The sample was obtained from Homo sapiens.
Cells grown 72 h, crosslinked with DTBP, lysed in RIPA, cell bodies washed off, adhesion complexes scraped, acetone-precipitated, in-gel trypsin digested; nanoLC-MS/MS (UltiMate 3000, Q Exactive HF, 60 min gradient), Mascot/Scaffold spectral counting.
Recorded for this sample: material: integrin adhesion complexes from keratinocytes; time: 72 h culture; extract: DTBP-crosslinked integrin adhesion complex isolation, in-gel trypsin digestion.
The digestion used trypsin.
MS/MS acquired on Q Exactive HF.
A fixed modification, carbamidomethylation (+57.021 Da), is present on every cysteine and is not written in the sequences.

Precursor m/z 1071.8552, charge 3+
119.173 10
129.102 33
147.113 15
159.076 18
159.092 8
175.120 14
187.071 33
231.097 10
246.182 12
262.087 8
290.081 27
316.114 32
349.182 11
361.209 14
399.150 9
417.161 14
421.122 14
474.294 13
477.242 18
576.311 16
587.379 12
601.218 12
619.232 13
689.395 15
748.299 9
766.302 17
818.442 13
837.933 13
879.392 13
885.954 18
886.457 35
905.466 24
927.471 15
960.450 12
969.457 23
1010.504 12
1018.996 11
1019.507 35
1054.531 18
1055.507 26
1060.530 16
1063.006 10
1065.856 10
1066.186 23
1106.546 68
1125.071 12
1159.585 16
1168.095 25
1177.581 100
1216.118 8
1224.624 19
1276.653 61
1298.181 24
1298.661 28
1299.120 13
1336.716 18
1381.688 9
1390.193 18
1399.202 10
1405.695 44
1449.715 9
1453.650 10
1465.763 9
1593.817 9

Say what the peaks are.
159.08  a_2
159.09  Imm-W
175.12  y_1
187.07  b_2
231.10  int. ET
316.11  b_3
349.18  y_3
399.15  b_4-H2O
417.16  b_4
477.24  y_4
576.31  y_5
601.22  b_5-H2O
619.23  b_5
689.40  y_6
748.30  b_6-H2O
766.30  b_6
818.44  y_7
879.39  b_7
905.47  y_8
960.45  b_16-H2O^2+
969.46  b_16^2+
1019.00  b_17^2+
1019.51  y_9
1054.53  b_18^2+
1060.53  y_19^2+
1065.86  parent-H2O^3+
1066.19  parent-NH3^3+
1106.55  y_10
1159.59  y_11-H2O
1168.10  y_21^2+
1177.58  y_11
1216.12  y_22-NH3^2+
1224.62  y_22^2+
1276.65  y_12
1298.18  y_23^2+
1390.19  y_24-H2O^2+
1399.20  y_24^2+
1405.70  y_13
1449.72  y_25^2+
1453.65  b_12

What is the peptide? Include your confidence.
DAETW(ox)FLSKTEELNKEVASNSELVQSSR, probability 90%